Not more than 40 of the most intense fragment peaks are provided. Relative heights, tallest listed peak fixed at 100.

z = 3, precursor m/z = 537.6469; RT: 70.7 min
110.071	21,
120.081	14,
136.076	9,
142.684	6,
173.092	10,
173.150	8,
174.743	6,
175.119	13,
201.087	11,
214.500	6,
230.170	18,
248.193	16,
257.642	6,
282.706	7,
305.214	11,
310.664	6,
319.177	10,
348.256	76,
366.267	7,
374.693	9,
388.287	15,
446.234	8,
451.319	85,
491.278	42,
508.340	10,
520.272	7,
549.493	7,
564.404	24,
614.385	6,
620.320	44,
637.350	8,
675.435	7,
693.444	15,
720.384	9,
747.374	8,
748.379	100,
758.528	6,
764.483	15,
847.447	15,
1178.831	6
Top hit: [TMTpro]-DAEQVAELK[TMTpro]
Confidence: 0.99
Mass error: +1.0 ppm | Explained intensity: 56% | Bond coverage: 7 of 8 | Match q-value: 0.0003 | Organism: Rattus norvegicus | Stretches of unproven order: D1-A2
Ions assigned: 451.319: y1, 564.404: y2, 282.706: y2(2+), 693.444: y3, 764.483: y4, 491.278: b2, 620.320: b3, 748.379: b4, 847.447: b5, 675.435: y3-18, 720.384: a4, 173.092: internal-AE-28, 201.087: internal-AE, 305.214: intact tag

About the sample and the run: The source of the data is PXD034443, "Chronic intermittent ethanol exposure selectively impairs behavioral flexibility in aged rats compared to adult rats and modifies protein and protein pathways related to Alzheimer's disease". Sampled organism(s): Rattus norvegicus. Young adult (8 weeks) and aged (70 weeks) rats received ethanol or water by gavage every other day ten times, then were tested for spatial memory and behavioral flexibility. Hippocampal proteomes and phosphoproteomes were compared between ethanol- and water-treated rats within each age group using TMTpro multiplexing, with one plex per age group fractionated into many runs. Hippocampus homogenized in 8 M urea/HEPES by sonication, reduced with TCEP, alkylated with iodoacetamide, trypsin digested; TMTpro labelled, fractionated, phosphopeptides enriched for phospho runs; analysed on Q Exactive HF. Conditions of this sample: material: hippocampus; time: aged (70 weeks old at start); extract: phosphopeptide enrichment; tmt mix: ethanol gavage and water gavage rats; fraction: 5. Peptides were generated by digestion with trypsin. The experiment used Q Exactive HF as its mass spectrometer.